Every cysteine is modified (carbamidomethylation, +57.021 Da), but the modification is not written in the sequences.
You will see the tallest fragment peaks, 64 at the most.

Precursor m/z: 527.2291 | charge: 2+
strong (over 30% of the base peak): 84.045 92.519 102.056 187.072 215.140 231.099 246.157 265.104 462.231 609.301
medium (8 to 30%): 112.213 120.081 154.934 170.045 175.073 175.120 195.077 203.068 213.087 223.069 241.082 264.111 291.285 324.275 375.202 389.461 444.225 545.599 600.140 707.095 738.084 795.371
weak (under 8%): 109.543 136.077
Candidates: {"EEGEFSEAR": "secure"}
Modified residues: none
Calculated monoisotopic mass: 1052.4411 Da
Mass error: +2.4 ppm
Backbone bonds with an ion: 6 of 8
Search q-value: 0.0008
Residues the ladder does not order: G3-E4
Peak identities: {"609.301": "y5", "187.072": "EG internal", "462.231": "y4", "102.056": "a1", "246.157": "y2", "84.045": "imm E-H2O", "231.099": "a2", "241.082": "b2-H2O", "795.371": "y7", "120.081": "imm F", "175.120": "y1", "375.202": "y3", "444.225": "y4-H2O"}

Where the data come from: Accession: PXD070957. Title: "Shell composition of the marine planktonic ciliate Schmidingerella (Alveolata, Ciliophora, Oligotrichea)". Sample conditions: organism: Schmidingerella; strain: SPMC 176; material: shells; medium: artificial seawater with f/2 medium, fed Heterocapsa triquetra and Isochrysis galbana; extract: proteinase K then trypsin digest. enzyme=trypsin. Mass spectrometer Q Exactive, fragmentation HCD.